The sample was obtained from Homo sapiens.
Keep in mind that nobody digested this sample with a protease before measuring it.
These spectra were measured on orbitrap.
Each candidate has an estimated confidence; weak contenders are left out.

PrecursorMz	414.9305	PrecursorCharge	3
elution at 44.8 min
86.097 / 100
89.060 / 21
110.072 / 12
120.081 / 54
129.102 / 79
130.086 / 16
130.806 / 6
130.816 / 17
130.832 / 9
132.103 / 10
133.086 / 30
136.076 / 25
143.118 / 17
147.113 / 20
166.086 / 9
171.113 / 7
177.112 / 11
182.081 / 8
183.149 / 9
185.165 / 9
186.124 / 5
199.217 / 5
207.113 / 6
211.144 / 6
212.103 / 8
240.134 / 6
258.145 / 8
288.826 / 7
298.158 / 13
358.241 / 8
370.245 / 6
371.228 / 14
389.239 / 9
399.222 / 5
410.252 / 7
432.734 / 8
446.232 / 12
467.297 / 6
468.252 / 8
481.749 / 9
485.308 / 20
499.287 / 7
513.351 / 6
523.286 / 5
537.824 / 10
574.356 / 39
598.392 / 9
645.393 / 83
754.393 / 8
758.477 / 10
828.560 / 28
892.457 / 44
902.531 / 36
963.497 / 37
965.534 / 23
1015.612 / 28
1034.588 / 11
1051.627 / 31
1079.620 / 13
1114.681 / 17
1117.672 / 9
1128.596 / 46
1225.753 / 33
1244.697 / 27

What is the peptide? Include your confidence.
KVLGSIAGKLEK
ID confidence: almost certain, 99%
Competing matches: none in contention

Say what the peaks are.
86.097: Imm-L/I | 129.102: y1-H2O | 130.086: y1-NH3 | 147.113: y1 | 211.144: b2-NH3 | 258.145: y2-H2O | 370.245: int. IAGK | 371.228: y3-H2O | 389.239: y3 | 467.297: b5-H2O | 485.308: b5 | 574.356: y5 | 598.392: b6 | 645.393: y6 | 758.477: y7 | 902.531: y9 | 1015.612: y10 | 1114.681: y11

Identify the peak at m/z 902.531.
The ion at m/z 902.531 is y9, corresponding to the last 9 residues (GSIAGKLEK), charge 1+.